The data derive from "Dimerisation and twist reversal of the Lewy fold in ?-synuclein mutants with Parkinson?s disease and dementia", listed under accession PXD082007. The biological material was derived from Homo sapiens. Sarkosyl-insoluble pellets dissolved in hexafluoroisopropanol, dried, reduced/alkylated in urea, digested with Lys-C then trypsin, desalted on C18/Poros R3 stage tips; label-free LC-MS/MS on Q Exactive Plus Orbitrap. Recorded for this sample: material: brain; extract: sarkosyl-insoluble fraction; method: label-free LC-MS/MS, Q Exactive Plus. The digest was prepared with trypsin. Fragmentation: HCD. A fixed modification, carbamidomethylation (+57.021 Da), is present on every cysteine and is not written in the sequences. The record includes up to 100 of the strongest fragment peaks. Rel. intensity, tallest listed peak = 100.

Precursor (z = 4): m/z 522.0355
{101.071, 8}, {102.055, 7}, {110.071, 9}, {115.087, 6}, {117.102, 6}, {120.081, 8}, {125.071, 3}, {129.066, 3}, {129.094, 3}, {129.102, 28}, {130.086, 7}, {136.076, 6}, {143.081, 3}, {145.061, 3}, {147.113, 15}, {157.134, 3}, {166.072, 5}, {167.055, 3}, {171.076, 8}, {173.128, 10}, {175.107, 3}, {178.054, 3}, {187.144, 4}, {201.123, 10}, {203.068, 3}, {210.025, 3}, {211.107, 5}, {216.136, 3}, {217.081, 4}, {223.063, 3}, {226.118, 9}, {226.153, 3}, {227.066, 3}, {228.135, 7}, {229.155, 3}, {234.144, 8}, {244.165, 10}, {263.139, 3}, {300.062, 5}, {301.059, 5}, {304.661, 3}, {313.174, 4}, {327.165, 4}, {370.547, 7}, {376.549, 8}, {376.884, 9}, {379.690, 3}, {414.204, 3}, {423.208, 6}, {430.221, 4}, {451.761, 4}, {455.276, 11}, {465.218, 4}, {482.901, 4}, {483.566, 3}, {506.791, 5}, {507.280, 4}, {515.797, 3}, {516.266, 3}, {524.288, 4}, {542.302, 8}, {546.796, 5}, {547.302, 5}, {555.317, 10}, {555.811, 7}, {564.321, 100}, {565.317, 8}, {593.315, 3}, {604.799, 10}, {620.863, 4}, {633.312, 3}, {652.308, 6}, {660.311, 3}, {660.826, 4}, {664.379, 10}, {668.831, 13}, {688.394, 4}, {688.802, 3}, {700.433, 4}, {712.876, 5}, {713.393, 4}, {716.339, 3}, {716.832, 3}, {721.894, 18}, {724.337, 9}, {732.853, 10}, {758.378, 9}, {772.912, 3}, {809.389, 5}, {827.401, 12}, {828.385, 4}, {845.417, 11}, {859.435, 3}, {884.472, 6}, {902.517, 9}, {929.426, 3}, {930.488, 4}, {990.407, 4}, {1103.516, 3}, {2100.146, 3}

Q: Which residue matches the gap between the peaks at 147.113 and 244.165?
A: A difference of 97.052 is observed; it matches proline (P), residue mass 97.053.

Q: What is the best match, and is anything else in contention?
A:
#1 LRGQSTDSLPQTICRKPK - 99%

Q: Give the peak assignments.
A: {"564.32": "y9(2+)", "129.10": "y1-H2O", "721.89": "y12(2+)", "147.11": "y1", "827.40": "b8-H2O", "455.28": "b4", "845.42": "b8", "664.38": "y11(2+)", "201.12": "int(SL)", "173.13": "int(SL-CO)", "244.17": "y2", "555.32": "y9-H2O(2+)", "226.12": "int(PQ)", "758.38": "b7", "376.88": "y9(3+) isotope", "902.52": "y7", "542.30": "b5", "101.07": "imm. Q", "376.55": "y9(3+)", "555.81": "y9-NH3(2+)", "130.09": "y1-NH3", "228.14": "b4(2+)", "423.21": "b8(2+)", "712.88": "y12-H2O(2+)", "506.79": "y8-H2O(2+)", "524.29": "b5-H2O", "217.08": "int(TD)", "507.28": "y8-NH3(2+)", "828.39": "b8-NH3", "430.22": "int(ICR)", "327.17": "int(PQT)", "313.17": "b6-H2O(2+)", "451.76": "y7(2+)", "688.39": "y5", "620.86": "y10(2+)", "263.14": "b5-NH3(2+)", "515.80": "y8(2+)", "414.20": "b8-H2O(2+)", "226.15": "y2-H2O", "379.69": "b7(2+)", "203.07": "int(DS)"}